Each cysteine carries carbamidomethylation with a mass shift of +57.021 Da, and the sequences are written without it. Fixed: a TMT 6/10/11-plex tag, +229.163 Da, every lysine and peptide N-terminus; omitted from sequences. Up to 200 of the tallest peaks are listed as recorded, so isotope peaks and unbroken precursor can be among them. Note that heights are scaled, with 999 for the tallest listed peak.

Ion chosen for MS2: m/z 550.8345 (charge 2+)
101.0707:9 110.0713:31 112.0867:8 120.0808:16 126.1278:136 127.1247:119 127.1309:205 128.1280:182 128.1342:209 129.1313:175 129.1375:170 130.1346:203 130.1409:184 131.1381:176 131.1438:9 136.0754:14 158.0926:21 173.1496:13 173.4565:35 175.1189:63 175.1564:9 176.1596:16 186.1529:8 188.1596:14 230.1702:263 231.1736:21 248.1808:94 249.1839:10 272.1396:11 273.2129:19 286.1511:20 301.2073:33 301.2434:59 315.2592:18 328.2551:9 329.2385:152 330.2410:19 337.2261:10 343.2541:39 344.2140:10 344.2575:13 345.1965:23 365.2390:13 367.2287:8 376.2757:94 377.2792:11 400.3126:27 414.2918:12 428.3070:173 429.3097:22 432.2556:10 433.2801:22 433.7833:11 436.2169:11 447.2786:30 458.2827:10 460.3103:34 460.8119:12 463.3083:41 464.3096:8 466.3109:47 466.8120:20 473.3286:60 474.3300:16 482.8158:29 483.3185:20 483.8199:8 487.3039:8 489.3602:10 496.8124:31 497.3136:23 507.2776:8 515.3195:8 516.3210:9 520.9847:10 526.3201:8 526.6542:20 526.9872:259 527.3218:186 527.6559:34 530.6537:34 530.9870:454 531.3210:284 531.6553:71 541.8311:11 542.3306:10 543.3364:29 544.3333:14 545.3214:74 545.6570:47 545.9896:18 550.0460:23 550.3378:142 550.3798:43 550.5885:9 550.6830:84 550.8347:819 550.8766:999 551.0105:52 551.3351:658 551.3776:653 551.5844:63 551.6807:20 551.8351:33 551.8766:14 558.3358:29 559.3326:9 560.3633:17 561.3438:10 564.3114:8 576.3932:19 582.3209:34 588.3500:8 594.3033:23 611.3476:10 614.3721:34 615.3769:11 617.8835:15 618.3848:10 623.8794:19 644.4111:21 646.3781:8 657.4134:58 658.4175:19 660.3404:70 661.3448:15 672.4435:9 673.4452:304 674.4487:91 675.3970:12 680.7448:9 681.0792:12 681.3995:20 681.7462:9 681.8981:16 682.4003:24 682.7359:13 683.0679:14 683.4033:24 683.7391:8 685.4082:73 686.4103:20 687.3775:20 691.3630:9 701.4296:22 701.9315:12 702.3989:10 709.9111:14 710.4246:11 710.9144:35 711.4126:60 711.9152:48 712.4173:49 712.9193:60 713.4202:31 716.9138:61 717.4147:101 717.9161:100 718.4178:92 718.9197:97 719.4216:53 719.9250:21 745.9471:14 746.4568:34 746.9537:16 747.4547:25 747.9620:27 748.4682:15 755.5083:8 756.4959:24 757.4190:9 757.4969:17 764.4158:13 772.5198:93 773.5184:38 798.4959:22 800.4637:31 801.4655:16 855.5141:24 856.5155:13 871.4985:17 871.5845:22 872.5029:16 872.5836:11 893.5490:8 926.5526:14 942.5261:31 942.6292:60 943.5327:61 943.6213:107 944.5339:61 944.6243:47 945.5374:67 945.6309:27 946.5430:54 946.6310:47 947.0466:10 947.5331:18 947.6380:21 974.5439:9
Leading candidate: AIEAALGAR
Chance of being right: 90%
Modifications: only the fixed ones; Formula: C45[13C]4H86N13[15N]O14; Cleavages seen: 8 of 8; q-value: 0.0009; From protein: Intraflagellar transport protein 172 homolog (IFT172, Q9UG01); Position in protein: 886-894; Taxon: Homo sapiens; Order taken from the database: none
Assignments: 550.8347 is precursor^2, 551.3351 is precursor^2 13C, 230.1702 is intact tag, 128.1342 is tag reporter, 127.1309 is tag reporter, 130.1346 is tag reporter, 130.1409 is tag reporter, 128.1280 is tag reporter, 131.1381 is tag reporter, 129.1313 is tag reporter, 129.1375 is tag reporter, 126.1278 is tag reporter, 127.1247 is tag reporter, 685.4082 is b5, 175.1189 is y1, 657.4134 is a5, 614.3721 is b4, 301.2073 is b1, 800.4637 is y8, 543.3364 is b3, 558.3358 is y6, 855.5141 is b7, 798.4959 is b6, 231.1736 is intact tag 13C, 158.0926 is y1-NH3, 687.3775 is y7, 286.1511 is y3-NH3, 686.4103 is b5 13C, 658.4175 is a5 13C, 273.2129 is a1, 801.4655 is y8 13C, 926.5526 is b8, 856.5155 is b7 13C, 414.2918 is b2, 541.8311 is precursor-H2O^2, 615.3769 is b4 13C, 542.3306 is precursor-H2O^2 13C, 131.1438 is tag reporter, 487.3039 is y5, 112.0867 is imm. R-NH3

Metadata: Material from Homo sapiens was analysed. The sample: material: sperm from semen; clinical group: normal. enzyme=trypsin. The instrument in this experiment was Orbitrap Fusion; ions were fragmented by HCD.